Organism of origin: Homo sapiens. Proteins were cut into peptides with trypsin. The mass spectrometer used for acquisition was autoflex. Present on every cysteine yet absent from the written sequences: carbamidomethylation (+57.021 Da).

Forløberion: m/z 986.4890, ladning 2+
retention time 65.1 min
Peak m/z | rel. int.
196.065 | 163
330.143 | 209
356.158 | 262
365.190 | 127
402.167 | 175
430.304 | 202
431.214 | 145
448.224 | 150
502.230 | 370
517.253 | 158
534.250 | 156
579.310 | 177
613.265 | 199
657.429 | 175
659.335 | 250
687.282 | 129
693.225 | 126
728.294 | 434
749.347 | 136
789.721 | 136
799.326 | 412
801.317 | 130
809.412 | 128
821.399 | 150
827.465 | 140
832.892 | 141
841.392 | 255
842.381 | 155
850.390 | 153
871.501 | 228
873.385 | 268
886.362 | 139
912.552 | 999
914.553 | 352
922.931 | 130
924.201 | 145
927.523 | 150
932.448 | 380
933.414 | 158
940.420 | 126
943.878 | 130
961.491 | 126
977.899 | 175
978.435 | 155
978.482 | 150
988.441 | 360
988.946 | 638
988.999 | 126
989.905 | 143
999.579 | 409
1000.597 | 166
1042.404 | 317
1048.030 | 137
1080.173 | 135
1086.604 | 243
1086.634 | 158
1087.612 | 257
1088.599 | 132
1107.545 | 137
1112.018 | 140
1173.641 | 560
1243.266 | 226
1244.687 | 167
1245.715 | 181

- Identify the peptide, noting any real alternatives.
  [Gln->pyro-Glu]-QLMEQDASSSPSAQVIGLK
Estimated confidence: 99%
Other possibilities: none

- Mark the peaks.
  430.304 -> y(4)+ | 657.429 -> y(6)+ | 912.552 -> y(9)+ | 999.579 -> y(10)+ | 1086.604 -> y(11)+ | 1173.641 -> y(12)+ | 1244.687 -> y(13)+ | 356.158 -> b(3)+ | 613.265 -> b(5)+ | 728.294 -> b(6)+ | 799.326 -> b(7)+ | 886.362 -> b(8)+ | 1042.404 -> b(10)-H2O+ | 502.230 -> internal-LMEQ | 1087.612 -> y(11)+ M+1

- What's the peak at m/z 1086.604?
  m/z 1086.604 is y(11)+: the last 11 residues (SSPSAQVIGLK), charge 1+.

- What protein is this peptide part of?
  Oxysterol-binding protein-related protein 3 (OSBPL3, Q9H4L5), residues 363 to 381.

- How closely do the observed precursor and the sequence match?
  The deviation from the calculated m/z of 986.4882 is +0.8 ppm.

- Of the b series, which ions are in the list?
  b3, b5, b6, b7 and b8.